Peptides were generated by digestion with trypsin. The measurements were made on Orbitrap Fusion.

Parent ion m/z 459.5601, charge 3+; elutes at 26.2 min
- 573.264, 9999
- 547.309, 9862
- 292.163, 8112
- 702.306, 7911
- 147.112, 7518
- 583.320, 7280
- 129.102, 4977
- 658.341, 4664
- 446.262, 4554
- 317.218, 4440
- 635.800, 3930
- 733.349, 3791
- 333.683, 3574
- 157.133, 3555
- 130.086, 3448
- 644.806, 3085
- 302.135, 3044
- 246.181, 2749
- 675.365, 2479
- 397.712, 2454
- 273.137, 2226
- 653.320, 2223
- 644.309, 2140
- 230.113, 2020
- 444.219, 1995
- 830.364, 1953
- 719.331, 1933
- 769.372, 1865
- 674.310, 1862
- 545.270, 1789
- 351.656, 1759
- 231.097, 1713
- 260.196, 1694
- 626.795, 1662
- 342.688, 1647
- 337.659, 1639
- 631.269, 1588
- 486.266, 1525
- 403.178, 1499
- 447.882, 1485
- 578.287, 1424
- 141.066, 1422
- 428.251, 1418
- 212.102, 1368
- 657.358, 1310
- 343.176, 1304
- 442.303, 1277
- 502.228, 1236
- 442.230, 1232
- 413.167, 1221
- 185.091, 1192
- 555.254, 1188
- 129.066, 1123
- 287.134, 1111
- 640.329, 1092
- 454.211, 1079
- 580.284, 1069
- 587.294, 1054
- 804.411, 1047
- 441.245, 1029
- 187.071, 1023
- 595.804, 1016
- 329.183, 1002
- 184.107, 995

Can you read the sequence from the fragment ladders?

The precursor, m/z 459.5601 with charge state 3+, has neutral mass 1375.658 Da.

y ladder from the C-terminus, baseline water + proton = 19.018:
y1 147.112: +128.094 = K
y2 246.181: +99.069 = V
y3 317.218: +71.037 = A
y4 446.262: +129.044 = E
y5 547.309: +101.047 = T
y6 675.365: +128.056 = Q
y7 804.411: +129.046 = E
What is left from the last y ion to MH+: 572.25 = a stretch that the mass alone does not identify

Series: b; read from: N-terminus; start: a proton (1.007):
b(n) 187.071: +186.064 = a gap that could be W, or A + D, or E + G
b(n) 343.176: +156.105 = R
b(n) 444.219: +101.043 = T
b(n) 573.264: +129.045 = E
b(n) 702.306: +129.042 = E
b(n) 830.364: +128.058 = Q

Reading, N- to C-terminus: [186.064 Da]RTEEQTEAVK (unresolved stretches are given as masses).

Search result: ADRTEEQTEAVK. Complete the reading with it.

186.064 = AD (calculated 186.064)
The whole peptide comes to 1375.658 Da, against 1375.658 measured.

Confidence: 0.99
Marked peaks: 147.112 is y1, 246.181 is y2, 317.218 is y3, 446.262 is y4, 547.309 is y5, 675.365 is y6, 804.411 is y7, 595.804 is y10 2+, 653.320 is y11 2+, 187.071 is b2, 343.176 is b3, 444.219 is b4, 573.264 is b5, 287.134 is b5 2+, 702.306 is b6, 351.656 is b6 2+, 830.364 is b7, 129.102 is y1-H2O, 130.086 is y1-NH3, 428.251 is y4-H2O, 657.358 is y6-H2O, 658.341 is y6-NH3, 329.183 is y6-H2O 2+, 587.294 is y10-NH3 2+, 644.309 is y11-H2O 2+, 644.806 is y11-NH3 2+, 555.254 is b5-H2O, 545.270 is a5, 674.310 is a6, 212.102 is internal QT-H2O, 230.113 is internal QT, 231.097 is internal TE, 302.135 is internal TEA, 502.228 is internal DRTE